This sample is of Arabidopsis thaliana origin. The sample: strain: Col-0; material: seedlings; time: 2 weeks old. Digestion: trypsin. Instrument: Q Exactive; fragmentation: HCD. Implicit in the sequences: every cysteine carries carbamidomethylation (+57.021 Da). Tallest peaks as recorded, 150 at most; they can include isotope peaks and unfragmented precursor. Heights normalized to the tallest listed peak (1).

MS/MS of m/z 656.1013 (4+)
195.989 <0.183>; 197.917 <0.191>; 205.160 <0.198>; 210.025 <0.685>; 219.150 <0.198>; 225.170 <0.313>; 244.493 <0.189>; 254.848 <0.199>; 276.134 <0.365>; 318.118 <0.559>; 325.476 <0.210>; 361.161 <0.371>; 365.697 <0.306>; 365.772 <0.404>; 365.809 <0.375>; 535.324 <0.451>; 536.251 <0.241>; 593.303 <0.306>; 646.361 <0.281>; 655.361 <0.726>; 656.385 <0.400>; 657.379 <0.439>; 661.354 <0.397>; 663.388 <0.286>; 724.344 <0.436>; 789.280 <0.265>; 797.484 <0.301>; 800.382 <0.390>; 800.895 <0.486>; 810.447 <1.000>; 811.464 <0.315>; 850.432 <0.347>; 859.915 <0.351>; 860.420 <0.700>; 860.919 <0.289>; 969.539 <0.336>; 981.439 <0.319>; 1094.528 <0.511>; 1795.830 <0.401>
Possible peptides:
* GLEGHVMEQLKVYDVIFQFIQK [good, 90%]
Mods: none | Formula: C122H189N29O33S | Calculated monoisotopic mass: 2620.3723 Da | Bonds covered: 9 of 21 | Protein: MLP-like protein 328 (MLP328, Q9ZVF3) | Residues: 86-107 | Organism: Arabidopsis thaliana | Observed mass: 2620.376 Da | Order not shown by the fragments: G1-V6, E8-Q9, K11-V12, Y13-D14, V15-I16, F19-K22
Peak identities:
- y6, 810.447
- b10, 1094.528
- y4, 535.324
- b7, 724.344
- b12^2, 661.354
- b14^2, 800.382
- b9, 981.439
- b6, 593.303
- y5, 663.388
- y5-NH3, 646.361